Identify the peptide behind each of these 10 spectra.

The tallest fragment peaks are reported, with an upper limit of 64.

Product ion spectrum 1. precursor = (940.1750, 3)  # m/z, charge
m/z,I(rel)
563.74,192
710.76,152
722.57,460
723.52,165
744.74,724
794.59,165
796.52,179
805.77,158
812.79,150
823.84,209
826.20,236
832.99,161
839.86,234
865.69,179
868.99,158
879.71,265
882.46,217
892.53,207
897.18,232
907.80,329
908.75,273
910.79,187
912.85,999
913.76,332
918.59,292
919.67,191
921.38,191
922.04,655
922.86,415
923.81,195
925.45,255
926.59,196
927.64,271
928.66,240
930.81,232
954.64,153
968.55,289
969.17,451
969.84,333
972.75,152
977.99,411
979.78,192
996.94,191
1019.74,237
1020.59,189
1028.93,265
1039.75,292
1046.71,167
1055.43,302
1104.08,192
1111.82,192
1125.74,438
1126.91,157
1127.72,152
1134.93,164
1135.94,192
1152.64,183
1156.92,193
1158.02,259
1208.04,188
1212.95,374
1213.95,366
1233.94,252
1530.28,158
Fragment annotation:
  1028.93 y9
  1125.74 y10 +P
  563.74 y10 2+
  1212.95 y11 +S
  912.85 y17 2+
  969.17 y18 2+ +L
  1019.74 y19 2+ +T
  1055.43 y20 2+ +A
  1111.82 y21 2+ +L
  710.76 b6
  1208.04 b11
  865.69 b8-NH3
  1156.92 b22-H2O 2+
  1126.91 y10 iso1
Proposed peptides:
#1 IEQLILATLPDENGVSPPILTDDNLK: fairly high, 90%
Precursor mass error: +0.7 ppm
Precursor neutral mass: 2817.503 Da
Residues whose order the peaks leave open: I1-I5, P10-D11, E12-V15, P18-K26

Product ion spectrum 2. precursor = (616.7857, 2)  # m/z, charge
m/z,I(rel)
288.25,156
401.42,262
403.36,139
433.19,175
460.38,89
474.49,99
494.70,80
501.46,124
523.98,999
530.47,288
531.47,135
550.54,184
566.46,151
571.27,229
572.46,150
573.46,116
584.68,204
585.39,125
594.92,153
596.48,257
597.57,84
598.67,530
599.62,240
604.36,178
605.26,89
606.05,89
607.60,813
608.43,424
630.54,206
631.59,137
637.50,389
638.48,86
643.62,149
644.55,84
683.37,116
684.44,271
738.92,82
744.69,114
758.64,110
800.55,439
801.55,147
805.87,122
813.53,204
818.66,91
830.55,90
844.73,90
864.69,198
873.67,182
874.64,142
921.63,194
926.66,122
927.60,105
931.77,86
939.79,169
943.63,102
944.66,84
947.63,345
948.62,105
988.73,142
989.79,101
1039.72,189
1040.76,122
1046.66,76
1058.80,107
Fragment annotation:
  403.36 y3 +LDR
  550.54 y4 +F
  637.50 y5 +S
  800.55 y6 +Y
  947.63 y7 +M(ox)
  474.49 y7 2+
  1046.66 y8 +V
  523.98 y8 2+
  433.19 b4
  596.48 b5 +Y
  683.37 b6 +S
  830.55 b7 +F
  943.63 b8 +L
  1058.80 b9 +D
  607.60 prec-H2O 2+
  597.57 b5 iso1
  638.48 y5 iso1
  801.55 y6 iso1
  948.62 y7 iso1
Proposed peptides:
#1 GEVM(ox)YSFLDR: high, 99%
Precursor mass error: +2.0 ppm
Precursor neutral mass: 1231.557 Da
Residues whose order the peaks leave open: G1-E2

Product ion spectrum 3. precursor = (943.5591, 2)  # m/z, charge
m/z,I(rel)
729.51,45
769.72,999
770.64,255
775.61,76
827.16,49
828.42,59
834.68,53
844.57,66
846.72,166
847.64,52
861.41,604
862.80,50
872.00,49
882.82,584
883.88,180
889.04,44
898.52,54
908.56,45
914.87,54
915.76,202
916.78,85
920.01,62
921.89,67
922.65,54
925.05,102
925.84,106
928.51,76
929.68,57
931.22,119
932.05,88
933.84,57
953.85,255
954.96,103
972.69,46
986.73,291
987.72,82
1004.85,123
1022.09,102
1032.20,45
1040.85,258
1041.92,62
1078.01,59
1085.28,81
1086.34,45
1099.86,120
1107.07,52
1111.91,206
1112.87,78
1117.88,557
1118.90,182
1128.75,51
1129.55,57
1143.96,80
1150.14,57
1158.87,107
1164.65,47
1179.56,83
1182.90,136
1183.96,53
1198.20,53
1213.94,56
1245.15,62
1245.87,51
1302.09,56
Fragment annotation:
  769.72 y7
  882.82 y8 +I
  953.85 y9 +A
  1040.85 y10 +S
  1111.91 y11 +A
  1182.90 y12 +A
  775.61 b8
  846.72 b9 +A
  933.84 b10 +S
  1004.85 b11 +A
  1117.88 b12 +I
  915.76 b10-H2O
  986.73 b11-H2O
  1099.86 b12-H2O
  770.64 y7 iso1
  847.64 b9 iso1
  883.88 y8 iso1
  916.78 b10-H2O iso1
  954.96 y9 iso1
  987.72 b11-H2O iso1
  1041.92 y10 iso1
  1112.87 y11 iso1
  1118.90 b12 iso1
  1183.96 y12 iso1
Proposed peptides:
#1 YAVVSALAASAIPSLLLAR: fairly high, 90%
Precursor mass error: -0.0 ppm
Precursor neutral mass: 1885.104 Da
Residues whose order the peaks leave open: Y1-L7, P13-R19

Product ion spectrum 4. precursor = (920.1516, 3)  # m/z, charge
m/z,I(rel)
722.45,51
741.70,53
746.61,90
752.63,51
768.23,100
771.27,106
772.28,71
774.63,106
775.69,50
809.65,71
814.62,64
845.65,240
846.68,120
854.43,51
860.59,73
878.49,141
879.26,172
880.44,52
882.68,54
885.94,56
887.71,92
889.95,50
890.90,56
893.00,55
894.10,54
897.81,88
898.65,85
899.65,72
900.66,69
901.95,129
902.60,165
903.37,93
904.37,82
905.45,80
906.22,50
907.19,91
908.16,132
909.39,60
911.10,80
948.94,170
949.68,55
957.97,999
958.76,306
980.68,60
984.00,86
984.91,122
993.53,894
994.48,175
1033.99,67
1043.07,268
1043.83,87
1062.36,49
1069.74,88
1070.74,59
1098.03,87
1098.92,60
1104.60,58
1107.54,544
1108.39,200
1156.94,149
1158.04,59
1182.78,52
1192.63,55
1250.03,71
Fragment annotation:
  741.70 y7
  878.49 y17 2+
  957.97 y19 2+ +GT
  1107.54 y22 2+ +EVA
  1156.94 y23 2+ +V
  1250.03 y25 2+ +DA
  774.63 b7
  845.65 b8 +A
  902.60 b9 +G
  746.61 a7
  775.69 b7 iso1
  846.68 b8 iso1
Proposed peptides:
#1 IFDAVEVAGTNVLNTSSVVTTGAISHR: fairly high, 90%
Precursor mass error: +1.2 ppm
Precursor neutral mass: 2757.433 Da
Residues whose order the peaks leave open: I1-F2, D3-A4, E6-V7, N11-T20, T21-R27

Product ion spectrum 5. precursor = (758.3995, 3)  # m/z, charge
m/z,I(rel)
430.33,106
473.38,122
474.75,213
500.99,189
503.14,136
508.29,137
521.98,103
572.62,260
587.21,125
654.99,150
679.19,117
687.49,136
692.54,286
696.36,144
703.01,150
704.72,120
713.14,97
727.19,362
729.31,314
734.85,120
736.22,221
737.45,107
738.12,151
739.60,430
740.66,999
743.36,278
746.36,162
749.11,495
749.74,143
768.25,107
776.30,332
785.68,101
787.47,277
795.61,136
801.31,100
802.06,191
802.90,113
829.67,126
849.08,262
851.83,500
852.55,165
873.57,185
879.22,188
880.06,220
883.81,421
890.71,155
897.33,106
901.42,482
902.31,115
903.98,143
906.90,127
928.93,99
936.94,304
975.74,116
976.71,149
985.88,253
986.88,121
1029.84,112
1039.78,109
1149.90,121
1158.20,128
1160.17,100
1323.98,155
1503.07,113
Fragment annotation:
  473.38 y4
  500.99 y9 2+
  736.22 y13 2+
  879.22 y16 2+ +ANT
  802.06 b15 2+
  851.83 b16 2+ +V
  901.42 b17 2+ +V
  936.94 b18 2+ +A
  985.88 b19 2+ +V
Proposed peptides:
#1 AQGFLANTVEEIEAEVVAVQR: fairly high, 90%
Precursor mass error: +3.0 ppm
Precursor neutral mass: 2272.177 Da
Residues whose order the peaks leave open: A1-L5, A6-T8, V9-I12, E13-E15, Q20-R21

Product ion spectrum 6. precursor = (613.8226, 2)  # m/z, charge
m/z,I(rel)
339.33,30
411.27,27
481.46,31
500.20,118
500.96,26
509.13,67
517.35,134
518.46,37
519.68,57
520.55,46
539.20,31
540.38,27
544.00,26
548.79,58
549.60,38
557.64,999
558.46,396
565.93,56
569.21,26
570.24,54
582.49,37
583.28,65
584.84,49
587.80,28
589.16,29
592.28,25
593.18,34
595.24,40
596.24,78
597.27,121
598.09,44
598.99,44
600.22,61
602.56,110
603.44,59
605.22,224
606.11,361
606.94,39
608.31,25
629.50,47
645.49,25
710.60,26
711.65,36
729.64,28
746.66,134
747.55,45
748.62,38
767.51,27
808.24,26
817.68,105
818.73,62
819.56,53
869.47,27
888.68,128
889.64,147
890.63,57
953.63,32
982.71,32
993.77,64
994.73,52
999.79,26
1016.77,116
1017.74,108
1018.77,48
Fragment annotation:
  517.35 y5
  645.49 y6 +Q
  746.66 y7 +T
  817.68 y8 +A
  888.68 y9 +A
  1016.77 y10 +Q
  557.64 y11 2+ +P
  481.46 b5
  582.49 b6 +T
  710.60 b7 +Q
  993.77 b10 +GPE
  500.20 y10-H2O 2+
  605.22 prec-H2O 2+
  518.46 y5 iso1
  747.55 y7 iso1
  818.73 y8 iso1
  994.73 b10 iso1
Proposed peptides:
#1 IPQAATQGPESK: high, 99%
Precursor mass error: +0.3 ppm
Precursor neutral mass: 1225.631 Da
Residues whose order the peaks leave open: G8-E10, S11-K12

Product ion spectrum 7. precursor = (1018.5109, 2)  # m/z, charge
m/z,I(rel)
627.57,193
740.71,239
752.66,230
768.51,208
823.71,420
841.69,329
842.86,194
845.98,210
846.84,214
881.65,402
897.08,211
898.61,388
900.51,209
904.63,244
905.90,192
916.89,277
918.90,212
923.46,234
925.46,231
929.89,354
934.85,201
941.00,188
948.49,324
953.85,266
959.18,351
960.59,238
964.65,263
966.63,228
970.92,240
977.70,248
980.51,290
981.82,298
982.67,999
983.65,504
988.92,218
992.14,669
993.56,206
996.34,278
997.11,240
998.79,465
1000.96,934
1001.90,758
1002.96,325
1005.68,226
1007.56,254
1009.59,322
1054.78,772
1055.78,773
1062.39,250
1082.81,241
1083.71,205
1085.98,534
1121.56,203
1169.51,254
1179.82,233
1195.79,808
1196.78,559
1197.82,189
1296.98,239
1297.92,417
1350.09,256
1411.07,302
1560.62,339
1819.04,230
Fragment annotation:
  752.66 y6
  881.65 y7 +E
  982.67 y8 +T
  1195.79 y10 +NV
  627.57 b5
  740.71 b6 +I
  841.69 b7 +T
  1054.78 b9 +NV
  1819.04 b15
  964.65 y8-H2O
  1009.59 prec-H2O 2+
  842.86 b7 iso1
  983.65 y8 iso1
  1196.78 y10 iso1
Proposed peptides:
#1 (ac)-VNIEEITNVTEYEELAK: fairly high, 90%
Precursor mass error: +3.7 ppm
Source protein: (S)-2-hydroxy-acid oxidase (SELMODRAFT_266585, D8QNN2)
Precursor neutral mass: 2035.007 Da
Residues whose order the peaks leave open: V1-E5, N8-V9, Y12-L15, A16-K17

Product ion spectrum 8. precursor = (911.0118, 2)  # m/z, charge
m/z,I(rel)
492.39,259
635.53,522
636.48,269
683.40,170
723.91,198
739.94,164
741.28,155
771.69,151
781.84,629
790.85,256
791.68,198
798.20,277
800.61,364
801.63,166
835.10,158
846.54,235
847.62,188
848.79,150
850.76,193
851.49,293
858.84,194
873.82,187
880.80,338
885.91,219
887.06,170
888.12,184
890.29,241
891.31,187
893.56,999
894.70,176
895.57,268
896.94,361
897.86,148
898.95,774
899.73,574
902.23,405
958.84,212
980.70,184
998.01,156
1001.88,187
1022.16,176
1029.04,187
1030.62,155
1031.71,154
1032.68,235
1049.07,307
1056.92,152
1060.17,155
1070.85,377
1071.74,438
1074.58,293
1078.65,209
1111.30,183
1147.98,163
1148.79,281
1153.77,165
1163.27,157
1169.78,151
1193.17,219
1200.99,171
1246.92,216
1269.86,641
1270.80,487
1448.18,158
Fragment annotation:
  492.39 y4
  1032.68 y9
  1246.92 y11 +VD
  902.23 prec-H2O 2+
Proposed peptides:
#1 NIFSLVDELGLKPFTK: fairly high, 90%
Precursor mass error: +0.4 ppm
Precursor neutral mass: 1820.009 Da
Residues whose order the peaks leave open: N1-L5, V6-D7, E8-K12, P13-K16

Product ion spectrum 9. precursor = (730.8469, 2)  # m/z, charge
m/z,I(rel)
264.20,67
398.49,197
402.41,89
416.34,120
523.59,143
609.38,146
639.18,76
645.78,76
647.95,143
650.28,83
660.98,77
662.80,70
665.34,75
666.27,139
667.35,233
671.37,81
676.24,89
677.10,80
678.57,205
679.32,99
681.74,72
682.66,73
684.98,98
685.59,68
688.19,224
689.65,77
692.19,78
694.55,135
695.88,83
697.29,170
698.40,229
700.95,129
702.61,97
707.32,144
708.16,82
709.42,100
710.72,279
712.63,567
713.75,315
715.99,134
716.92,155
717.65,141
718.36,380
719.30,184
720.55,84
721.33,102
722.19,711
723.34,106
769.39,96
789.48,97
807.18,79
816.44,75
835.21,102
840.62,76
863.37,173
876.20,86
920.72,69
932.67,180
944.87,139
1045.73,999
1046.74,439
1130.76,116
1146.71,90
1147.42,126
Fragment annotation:
  402.41 y4
  1045.73 y11
  1146.71 y12 +T
  609.38 y13 2+ +A
  416.34 b5
  667.35 b8-H2O
  722.19 prec-H2O 2+
  1046.74 y11 iso1
Proposed peptides:
#1 TAAATPGDGSTEAPSK: fairly high, 90%
Precursor mass error: +0.1 ppm
Precursor neutral mass: 1459.679 Da
Residues whose order the peaks leave open: T1-A3, P6-E12, A13-K16

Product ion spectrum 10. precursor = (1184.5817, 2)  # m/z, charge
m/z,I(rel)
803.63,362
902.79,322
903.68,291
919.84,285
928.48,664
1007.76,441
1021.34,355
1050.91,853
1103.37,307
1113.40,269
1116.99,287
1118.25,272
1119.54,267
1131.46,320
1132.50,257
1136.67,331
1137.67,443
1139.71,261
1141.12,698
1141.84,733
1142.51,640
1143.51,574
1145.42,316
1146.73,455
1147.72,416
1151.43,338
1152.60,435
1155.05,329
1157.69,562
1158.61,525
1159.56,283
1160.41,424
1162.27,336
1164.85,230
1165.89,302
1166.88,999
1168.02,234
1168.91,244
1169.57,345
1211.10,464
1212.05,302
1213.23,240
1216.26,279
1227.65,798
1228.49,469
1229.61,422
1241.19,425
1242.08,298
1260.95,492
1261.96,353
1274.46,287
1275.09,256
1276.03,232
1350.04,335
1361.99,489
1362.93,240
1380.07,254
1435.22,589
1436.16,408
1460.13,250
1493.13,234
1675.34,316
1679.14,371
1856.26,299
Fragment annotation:
  803.63 y7
  902.79 y8 +V
  1116.99 y10 +DV
  1275.09 y12 +SA
  1361.99 y13 +S
  1493.13 y14 +M
  1679.14 y16 +AD
  1007.76 b10
  1276.03 y12 iso1
  1362.93 y13 iso1
Proposed peptides:
#1 VSTTTSLADMSSADVVIEAVSER: fairly high, 90%
Precursor mass error: +0.6 ppm
Precursor neutral mass: 2367.149 Da
Residues whose order the peaks leave open: V1-L7, A8-D9, S12-A13, D14-V15, I17-R23

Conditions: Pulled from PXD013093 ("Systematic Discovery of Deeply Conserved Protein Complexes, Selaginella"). Biological source: Selaginella moellendorffii. Protease used: trypsin. MS/MS acquired on Orbitrap Fusion Lumos. MS2 resolution: low (0.5 m/z tolerance).